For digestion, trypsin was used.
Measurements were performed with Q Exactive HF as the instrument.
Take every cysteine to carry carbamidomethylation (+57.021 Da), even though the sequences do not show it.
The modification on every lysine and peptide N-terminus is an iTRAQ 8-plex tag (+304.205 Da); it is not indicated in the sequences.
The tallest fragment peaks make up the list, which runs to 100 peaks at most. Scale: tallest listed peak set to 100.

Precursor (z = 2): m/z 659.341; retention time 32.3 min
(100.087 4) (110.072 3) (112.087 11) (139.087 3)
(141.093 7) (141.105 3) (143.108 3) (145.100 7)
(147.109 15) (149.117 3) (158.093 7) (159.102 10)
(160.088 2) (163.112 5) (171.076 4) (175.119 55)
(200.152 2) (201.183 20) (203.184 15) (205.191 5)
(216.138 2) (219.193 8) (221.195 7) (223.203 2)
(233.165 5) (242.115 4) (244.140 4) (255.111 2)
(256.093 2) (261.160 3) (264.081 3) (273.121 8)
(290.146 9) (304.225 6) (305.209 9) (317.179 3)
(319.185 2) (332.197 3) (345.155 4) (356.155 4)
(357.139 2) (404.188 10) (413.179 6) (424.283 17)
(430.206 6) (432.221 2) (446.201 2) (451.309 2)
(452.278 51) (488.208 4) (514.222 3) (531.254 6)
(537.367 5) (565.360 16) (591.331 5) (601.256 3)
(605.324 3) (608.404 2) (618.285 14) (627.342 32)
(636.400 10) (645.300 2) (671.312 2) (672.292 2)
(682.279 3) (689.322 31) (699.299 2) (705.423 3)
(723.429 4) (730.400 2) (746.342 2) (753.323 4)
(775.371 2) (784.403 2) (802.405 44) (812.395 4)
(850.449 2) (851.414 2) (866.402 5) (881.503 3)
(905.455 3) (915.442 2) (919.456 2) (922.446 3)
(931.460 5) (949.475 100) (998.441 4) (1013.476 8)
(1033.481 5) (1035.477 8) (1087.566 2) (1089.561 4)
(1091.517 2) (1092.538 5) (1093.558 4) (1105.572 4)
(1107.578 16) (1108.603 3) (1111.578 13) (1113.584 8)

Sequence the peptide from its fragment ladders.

The uncharged mass of the precursor at m/z 659.341 (2+) is 1316.667 Da.

y ions, from the C-terminus, starting at water plus a proton (19.018):
y1 175.119: +156.101 = R
y2 290.146: +115.027 = D
y 682.279: +392.133 = an unread stretch
y 753.323: +71.044 = A
y 866.402: +113.079 = L/I
From the last y ion to the intact peptide (MH+): 451.27 = F with the terminal +304.21

b series, read from the N-terminus, beginning at a proton (1.007):
b1 452.278: +451.271 = F with the terminal +304.21
b2 565.360: +113.082 = L/I
b3 636.400: +71.040 = A
b4 723.429: +87.029 = S
b6 881.503: +158.074 = tentatively A + S, or G + T, order unknown
(MH+ - H2O) less the final b ion: 418.16 = an unread stretch

The complement of y 290.146 lies 147.03 from b 881.503: M(+15.99)

Together the steps give FLAS{158.074}M[Oxidation]DR, with each open stretch written as its mass. Leu and Ile weigh the same, so both are written L.

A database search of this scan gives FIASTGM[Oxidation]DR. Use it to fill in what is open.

158.074 = TG (calculated 158.069)
Calculated mass 1316.670 Da; observed 1316.667 Da.

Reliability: secure, 99%
Assignments: imm. R-NH3 = 112.087; y1-NH3 = 158.093; y1 = 175.119; y2-NH3 = 273.121; y2 = 290.146; a1 = 424.283; y4-CH4SO = 430.206; b1 = 452.278; y5-CH4SO = 531.254; a2 = 537.367; b2 = 565.360; a3 = 608.404; y6-CH4SO = 618.285; p-CH4SO²⁺ = 627.342; b3 = 636.400; y6 = 682.279; y7-CH4SO = 689.322; b4-H2O = 705.423; b4 = 723.429; y7 = 753.323; y8-CH4SO = 802.405; y8 = 866.402; b6 = 881.503